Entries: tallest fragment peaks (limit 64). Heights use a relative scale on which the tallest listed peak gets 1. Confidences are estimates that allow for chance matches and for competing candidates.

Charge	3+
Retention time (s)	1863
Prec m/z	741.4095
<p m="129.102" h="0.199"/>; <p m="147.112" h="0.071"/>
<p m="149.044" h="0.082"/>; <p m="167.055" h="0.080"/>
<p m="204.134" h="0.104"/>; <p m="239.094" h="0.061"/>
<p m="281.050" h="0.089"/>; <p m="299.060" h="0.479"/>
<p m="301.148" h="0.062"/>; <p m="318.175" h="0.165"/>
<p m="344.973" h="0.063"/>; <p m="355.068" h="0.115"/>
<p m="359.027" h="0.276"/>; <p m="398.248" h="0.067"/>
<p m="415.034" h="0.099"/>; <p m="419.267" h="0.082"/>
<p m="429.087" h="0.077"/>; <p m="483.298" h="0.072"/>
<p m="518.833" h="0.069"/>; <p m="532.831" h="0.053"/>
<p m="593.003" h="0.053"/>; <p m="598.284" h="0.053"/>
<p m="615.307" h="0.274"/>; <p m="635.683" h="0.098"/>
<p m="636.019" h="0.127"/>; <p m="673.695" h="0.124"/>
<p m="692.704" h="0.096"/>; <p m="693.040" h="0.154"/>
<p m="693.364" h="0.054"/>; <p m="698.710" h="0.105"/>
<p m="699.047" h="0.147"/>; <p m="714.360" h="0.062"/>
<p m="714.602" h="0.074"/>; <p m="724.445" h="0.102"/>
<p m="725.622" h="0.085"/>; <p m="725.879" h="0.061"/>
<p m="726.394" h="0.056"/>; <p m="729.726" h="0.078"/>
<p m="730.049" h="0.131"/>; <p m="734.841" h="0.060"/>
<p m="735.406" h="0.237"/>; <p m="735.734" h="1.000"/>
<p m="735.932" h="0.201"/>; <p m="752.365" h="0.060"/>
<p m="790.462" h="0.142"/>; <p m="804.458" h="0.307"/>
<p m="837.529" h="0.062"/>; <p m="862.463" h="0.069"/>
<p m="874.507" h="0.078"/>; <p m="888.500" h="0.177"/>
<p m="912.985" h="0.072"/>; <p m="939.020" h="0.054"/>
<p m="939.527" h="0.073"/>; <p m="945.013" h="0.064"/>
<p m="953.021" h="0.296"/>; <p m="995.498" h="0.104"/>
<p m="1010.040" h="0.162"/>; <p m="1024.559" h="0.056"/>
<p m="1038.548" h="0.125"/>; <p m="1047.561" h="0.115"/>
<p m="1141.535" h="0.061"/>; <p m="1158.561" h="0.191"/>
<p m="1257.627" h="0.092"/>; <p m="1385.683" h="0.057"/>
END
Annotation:
- y(1)-H2O, 129.102
- y(1), 147.112
- y(2), 204.134
- y(3)-NH3, 301.148
- y(3), 318.175
- b(3), 398.248
- b(7) 2+, 419.267
- b(8) 2+, 483.298
- b(9) 2+, 532.831
- y(6)-NH3, 598.284
- y(6), 615.307
- b(6), 724.445
- p-H2O 3+, 735.406
- p-NH3 3+, 735.734
- b(12) 2+, 735.932
- y(7), 752.365
- b(13) 2+, 804.458
- b(7), 837.529
- y(15) 2+, 862.463
- b(15) 2+, 888.500
- y(16) 2+, 912.985
- b(16) 2+, 953.021
- y(9), 995.498
- b(17) 2+, 1010.040
- b(18) 2+, 1038.548
- y(10)-NH3, 1141.535
- y(10), 1158.561
- y(11), 1257.627
- y(12), 1385.683
Suggested sequence: IQRTPKIQVYSRHPAENGK
Conf.: secure
PTMs: none
Formula: C97H160N32O28
Calculated monoisotopic mass: 2221.2080 Da
Matched intensity: 56%
Cleavages seen: 13 of 18
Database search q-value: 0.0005
Protein: Beta-2-microglobulin (B2M, P61769)
Protein positions: 21-39
Precursor neutral mass: 2221.207 Da

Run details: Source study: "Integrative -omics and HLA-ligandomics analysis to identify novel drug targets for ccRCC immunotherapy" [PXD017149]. The sample was obtained from Homo sapiens. Conditions of this sample: material: tumor tissue; clinical group: clear cell renal cell carcinoma; extract: HLA class II peptides (Tü39 and L243 immunoprecipitation). Was there a digestion step? No, the peptides were measured without protease treatment. Setup: LTQ Orbitrap, HCD.